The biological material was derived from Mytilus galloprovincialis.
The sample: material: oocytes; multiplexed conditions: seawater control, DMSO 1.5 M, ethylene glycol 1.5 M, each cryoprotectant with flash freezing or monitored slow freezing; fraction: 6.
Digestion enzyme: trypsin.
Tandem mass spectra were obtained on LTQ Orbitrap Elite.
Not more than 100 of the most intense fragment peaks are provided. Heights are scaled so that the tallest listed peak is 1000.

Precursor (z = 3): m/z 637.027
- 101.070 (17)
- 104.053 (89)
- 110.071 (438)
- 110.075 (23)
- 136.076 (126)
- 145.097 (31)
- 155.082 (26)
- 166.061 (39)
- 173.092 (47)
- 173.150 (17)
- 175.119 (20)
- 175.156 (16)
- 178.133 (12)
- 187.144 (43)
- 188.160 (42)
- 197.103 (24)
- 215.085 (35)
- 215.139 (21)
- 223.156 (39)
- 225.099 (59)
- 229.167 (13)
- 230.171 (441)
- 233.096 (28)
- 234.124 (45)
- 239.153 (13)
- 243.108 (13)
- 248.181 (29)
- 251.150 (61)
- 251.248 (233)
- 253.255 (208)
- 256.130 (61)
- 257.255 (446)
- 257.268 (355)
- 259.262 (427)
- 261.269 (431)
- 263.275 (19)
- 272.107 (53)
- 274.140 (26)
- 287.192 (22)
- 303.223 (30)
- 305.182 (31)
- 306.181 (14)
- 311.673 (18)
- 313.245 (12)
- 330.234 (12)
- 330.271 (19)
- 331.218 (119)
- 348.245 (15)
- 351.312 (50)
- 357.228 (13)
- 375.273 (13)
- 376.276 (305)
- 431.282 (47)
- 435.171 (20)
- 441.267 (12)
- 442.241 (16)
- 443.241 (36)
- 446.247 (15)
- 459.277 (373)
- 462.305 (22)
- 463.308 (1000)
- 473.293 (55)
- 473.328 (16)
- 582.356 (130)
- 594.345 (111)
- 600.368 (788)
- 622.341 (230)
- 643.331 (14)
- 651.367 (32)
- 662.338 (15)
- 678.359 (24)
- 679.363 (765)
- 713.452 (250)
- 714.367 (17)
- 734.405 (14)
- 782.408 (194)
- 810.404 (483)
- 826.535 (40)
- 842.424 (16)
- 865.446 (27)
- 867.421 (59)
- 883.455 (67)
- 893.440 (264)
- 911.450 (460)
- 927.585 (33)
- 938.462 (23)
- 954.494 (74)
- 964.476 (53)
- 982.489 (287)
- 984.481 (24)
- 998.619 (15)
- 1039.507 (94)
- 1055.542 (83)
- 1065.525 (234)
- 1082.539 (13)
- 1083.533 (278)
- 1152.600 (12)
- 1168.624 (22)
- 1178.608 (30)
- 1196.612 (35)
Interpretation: (tmt)-TQYGMTATILHSK(tmt)
Estimated probability: 0.99
PTMs: a TMT 6/10/11-plex tag on the N-terminus and a TMT 6/10/11-plex tag on K13; Monoisotopic mass: 1908.0545 Da; Share of listed intensity explained: 73%; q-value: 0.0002; Measured neutral mass: 1908.059 Da
What each peak is: 101.070 [Q immonium] | 104.053 [M immonium] | 110.071 [H immonium] | 136.076 [Y immonium] | 145.097 [int TA-CO] | 155.082 [int TA-H2O] | 173.092 [int TA] | 187.144 [int TI-CO] | 197.103 [int HS-CO] | 215.085 [int MT-H2O] | 215.139 [int TI] | 223.156 [y_2-H2O++] | 225.099 [int HS] | 230.171 [intact tag] | 233.096 [int MT] | 251.150 [int LH] | 256.130 [int TAT-H2O] | 274.140 [int TAT] | 303.223 [a_1] | 331.218 [b_1] | 357.228 [y_4++] | 376.276 [y_1] | 431.282 [a_2] | 441.267 [b_2-H2O] | 459.277 [b_2] | 463.308 [y_2] | 582.356 [y_3-H2O] | 594.345 [a_3] | 600.368 [y_3] | 622.341 [b_3] | 651.367 [a_4] | 662.338 [b_4-NH3] | 679.363 [b_4] | 713.452 [y_4] | 782.408 [a_5] | 810.404 [b_5] | 826.535 [y_5] | 883.455 [a_6] | 893.440 [b_6-H2O] | 911.450 [b_6] | 927.585 [y_6] | 954.494 [a_7] | 964.476 [b_7-H2O] | 982.489 [b_7] | 998.619 [y_7] | 1055.542 [a_8] | 1065.525 [b_8-H2O] | 1083.533 [b_8] | 1168.624 [a_9] | 1178.608 [b_9-H2O] | 1196.612 [b_9]